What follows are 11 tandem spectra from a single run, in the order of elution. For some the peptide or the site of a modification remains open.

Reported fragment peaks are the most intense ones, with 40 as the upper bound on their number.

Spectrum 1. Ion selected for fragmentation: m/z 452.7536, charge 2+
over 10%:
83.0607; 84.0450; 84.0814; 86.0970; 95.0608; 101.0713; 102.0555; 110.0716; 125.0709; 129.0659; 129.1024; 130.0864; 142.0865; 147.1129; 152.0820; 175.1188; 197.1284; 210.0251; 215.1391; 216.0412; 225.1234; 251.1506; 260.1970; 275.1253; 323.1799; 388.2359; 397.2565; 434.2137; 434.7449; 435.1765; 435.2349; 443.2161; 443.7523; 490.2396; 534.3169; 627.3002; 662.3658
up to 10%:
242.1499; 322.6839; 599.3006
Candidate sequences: {"EIQHHLK": "highly likely"}
PTMs: none; Calculated monoisotopic mass: 903.4926 Da; Error: -0.0 ppm; Backbone bonds with an ion: 6 of 6; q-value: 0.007
Peak identities: {"215.1391": "a(2)", "129.1024": "y(1)-H2O", "110.0716": "Imm-H", "443.7523": "p-H2O^2", "147.1129": "y(1)", "84.0814": "Imm-K-NH3", "130.0864": "y(1)-NH3", "86.0970": "Imm-L/I", "397.2565": "y(3)", "101.0713": "Imm-Q", "323.1799": "y(5)-NH3^2", "260.1970": "y(2)", "84.0450": "Imm-E-H2O", "534.3169": "y(4)", "275.1253": "int(HH)", "251.1506": "int(HL)", "102.0555": "a(1)", "388.2359": "y(6)^2", "627.3002": "b(5)-H2O", "490.2396": "b(4)-H2O", "225.1234": "b(2)-H2O", "662.3658": "y(5)", "242.1499": "int(IQ)"}

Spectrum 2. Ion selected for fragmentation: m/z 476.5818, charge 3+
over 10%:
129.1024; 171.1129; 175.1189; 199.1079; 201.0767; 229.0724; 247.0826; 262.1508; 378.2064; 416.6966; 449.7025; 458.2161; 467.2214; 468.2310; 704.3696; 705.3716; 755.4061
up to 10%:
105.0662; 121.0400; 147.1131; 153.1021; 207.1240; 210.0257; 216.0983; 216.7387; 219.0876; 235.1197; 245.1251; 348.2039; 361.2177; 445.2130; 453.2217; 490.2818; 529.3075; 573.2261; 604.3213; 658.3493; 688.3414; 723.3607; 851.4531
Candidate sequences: no peptide assigned

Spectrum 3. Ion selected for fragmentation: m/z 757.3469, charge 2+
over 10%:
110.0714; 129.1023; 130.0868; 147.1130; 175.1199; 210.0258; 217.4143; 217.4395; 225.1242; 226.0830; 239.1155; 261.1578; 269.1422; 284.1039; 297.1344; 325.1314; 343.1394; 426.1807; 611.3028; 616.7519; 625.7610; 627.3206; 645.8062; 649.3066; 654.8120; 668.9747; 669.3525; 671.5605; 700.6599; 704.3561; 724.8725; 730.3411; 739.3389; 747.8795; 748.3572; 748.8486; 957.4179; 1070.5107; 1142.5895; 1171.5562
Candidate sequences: not identified

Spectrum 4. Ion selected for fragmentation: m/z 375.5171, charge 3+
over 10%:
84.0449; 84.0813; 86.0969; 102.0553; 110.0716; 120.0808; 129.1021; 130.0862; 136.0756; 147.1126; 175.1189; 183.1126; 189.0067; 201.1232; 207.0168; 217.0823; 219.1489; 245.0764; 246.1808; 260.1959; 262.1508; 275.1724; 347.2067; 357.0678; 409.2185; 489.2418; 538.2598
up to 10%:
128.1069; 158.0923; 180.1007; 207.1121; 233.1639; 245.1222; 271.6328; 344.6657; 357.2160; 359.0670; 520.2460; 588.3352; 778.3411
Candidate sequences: {"FPFSSTGEPR": "less likely"}
Peak identities: {"120.0808": "Imm-F", "175.1189": "y(1)", "84.0449": "Imm-E-H2O", "102.0553": "Imm-E", "489.2418": "y(9)^2", "271.6328": "y(5)-NH3^2", "245.1222": "y(7)^3", "158.0923": "y(1)-NH3"}

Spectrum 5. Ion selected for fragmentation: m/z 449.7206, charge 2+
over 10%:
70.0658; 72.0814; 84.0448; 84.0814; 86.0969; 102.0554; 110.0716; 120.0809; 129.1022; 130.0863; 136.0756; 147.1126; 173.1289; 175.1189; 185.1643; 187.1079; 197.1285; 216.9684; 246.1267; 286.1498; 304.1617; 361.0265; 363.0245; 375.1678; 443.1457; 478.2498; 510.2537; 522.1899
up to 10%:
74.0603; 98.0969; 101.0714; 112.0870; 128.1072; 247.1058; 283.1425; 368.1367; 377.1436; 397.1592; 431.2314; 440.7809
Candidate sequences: no reliable match

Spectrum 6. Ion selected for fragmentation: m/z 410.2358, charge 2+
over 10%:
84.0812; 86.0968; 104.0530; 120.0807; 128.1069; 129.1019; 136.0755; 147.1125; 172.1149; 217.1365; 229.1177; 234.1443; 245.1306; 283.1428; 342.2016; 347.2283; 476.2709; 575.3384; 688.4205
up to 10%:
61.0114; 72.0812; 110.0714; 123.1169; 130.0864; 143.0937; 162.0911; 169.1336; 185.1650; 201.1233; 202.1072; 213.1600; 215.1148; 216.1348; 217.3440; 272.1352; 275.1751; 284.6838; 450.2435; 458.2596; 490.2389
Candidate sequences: {"MLVELSK": "highly likely"}
PTMs: none; Calculated monoisotopic mass: 818.4572 Da; Error: -0.2 ppm; Backbone bonds with an ion: 6 of 6; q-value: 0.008
Peak identities: {"217.1365": "a(2)", "104.0530": "Imm-M", "575.3384": "y(5)", "234.1443": "y(2)", "347.2283": "y(3)", "86.0968": "Imm-L/I", "129.1019": "y(1)-H2O", "245.1306": "b(2)", "229.1177": "int(VE)", "147.1125": "y(1)", "342.2016": "int(LVE)", "688.4205": "y(6)", "476.2709": "y(4)", "84.0812": "Imm-K-NH3", "130.0864": "y(1)-NH3", "72.0812": "Imm-V", "201.1233": "int(LS)", "216.1348": "y(2)-H2O", "213.1600": "int(LV)", "185.1650": "int(LV-CO)", "458.2596": "y(4)-H2O"}

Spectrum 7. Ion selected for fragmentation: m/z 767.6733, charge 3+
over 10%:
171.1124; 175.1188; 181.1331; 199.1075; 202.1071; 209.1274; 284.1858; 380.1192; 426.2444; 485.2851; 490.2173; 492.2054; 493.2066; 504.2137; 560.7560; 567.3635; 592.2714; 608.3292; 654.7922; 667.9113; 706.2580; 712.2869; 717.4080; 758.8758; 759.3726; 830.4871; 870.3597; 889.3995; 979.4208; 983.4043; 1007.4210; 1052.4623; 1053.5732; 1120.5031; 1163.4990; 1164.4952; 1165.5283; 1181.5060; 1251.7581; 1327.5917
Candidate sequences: unassigned

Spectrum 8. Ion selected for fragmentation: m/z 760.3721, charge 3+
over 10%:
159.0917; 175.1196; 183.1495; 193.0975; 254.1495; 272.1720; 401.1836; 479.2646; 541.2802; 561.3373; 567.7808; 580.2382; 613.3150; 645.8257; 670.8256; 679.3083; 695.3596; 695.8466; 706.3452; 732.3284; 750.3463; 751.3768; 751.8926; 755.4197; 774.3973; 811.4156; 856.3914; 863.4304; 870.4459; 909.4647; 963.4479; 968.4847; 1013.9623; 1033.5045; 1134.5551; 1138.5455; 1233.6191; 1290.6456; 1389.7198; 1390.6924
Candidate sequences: unassigned

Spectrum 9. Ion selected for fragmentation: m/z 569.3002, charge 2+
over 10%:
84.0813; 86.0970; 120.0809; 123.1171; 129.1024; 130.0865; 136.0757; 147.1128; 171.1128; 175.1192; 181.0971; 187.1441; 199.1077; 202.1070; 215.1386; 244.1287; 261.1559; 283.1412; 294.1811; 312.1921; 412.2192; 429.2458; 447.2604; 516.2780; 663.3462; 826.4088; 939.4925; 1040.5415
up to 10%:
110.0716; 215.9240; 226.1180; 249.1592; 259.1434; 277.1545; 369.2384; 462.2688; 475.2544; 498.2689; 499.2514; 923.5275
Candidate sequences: no reliable match

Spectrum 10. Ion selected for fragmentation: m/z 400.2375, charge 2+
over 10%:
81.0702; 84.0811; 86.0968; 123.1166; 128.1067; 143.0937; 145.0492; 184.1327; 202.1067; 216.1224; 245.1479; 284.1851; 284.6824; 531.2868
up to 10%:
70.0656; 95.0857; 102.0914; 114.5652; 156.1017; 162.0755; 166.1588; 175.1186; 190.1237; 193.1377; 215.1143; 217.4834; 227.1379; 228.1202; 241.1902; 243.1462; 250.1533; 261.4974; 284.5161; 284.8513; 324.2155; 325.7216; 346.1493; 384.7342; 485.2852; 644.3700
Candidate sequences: unidentified

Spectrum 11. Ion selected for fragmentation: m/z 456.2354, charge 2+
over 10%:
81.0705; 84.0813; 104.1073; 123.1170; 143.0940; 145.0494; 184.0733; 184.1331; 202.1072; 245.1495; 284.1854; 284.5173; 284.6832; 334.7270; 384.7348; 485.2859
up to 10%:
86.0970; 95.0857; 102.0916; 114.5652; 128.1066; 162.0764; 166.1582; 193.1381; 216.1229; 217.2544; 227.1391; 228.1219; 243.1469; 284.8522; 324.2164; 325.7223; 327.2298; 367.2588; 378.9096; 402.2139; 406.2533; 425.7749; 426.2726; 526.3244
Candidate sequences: unknown

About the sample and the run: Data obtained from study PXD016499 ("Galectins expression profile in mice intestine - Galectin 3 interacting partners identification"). Species sampled: Mus musculus. Experimental condition: strain: C57BL/6; material: jejunum enterocytes. The proteins were cleaved with trypsin. Fragmentation = HCD.